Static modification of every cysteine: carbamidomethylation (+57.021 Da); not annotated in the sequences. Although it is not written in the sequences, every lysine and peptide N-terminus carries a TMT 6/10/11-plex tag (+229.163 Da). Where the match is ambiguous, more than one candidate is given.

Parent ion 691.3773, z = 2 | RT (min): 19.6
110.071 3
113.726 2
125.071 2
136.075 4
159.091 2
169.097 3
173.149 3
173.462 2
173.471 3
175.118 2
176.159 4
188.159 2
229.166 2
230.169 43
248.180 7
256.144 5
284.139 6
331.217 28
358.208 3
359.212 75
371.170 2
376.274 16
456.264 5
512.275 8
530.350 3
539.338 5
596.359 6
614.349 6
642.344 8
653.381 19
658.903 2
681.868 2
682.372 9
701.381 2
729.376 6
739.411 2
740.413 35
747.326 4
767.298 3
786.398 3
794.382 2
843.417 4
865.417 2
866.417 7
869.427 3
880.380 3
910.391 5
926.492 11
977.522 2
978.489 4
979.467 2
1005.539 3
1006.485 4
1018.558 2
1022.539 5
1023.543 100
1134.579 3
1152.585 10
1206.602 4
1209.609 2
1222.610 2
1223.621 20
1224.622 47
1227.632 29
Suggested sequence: EPWSGGYK
Confidence: 99%
Modifications: only the fixed ones | Chemical formula: C59[13C]8H98N12[15N]2O17 | Theoretical neutral mass: 1380.7443 Da | Mass error: -3.1 ppm | Backbone bonds with an ion: 7 of 7 | Source protein: S-formylglutathione hydrolase (CTHT_0070110, G0SHI2) | Location: 117-124 | Species: Chaetomium thermophilum
What each peak is:
376.274 y1
539.338 y2
596.359 y3
653.381 y4
740.413 y5
926.492 y6
1023.543 y7
512.275 y7(2+)
359.212 b1
456.264 b2
642.344 b3
729.376 b4
786.398 b5
843.417 b6
1006.485 b7
1005.539 y7-18
331.217 a1
614.349 a3
701.381 a4
978.489 a7
682.372 precursor-18(2+)
256.144 int. PW-28
284.139 int. PW
371.170 int. PWS
136.075 imm Y
159.091 imm W
230.169 cleaved tag

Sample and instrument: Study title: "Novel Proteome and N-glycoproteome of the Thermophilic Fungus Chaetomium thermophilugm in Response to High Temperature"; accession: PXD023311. Sample organism: Thermochaetoides thermophila. Recorded for this sample: strain: CGMCC 3.17990; material: mycelium; medium: CCM medium; time: 3 days growth; temperature: 30, 50 and 55 °C mixed in one TMT set; fraction: 5. The digest was prepared with trypsin. Spectra were recorded on Q Exactive Plus using HCD fragmentation.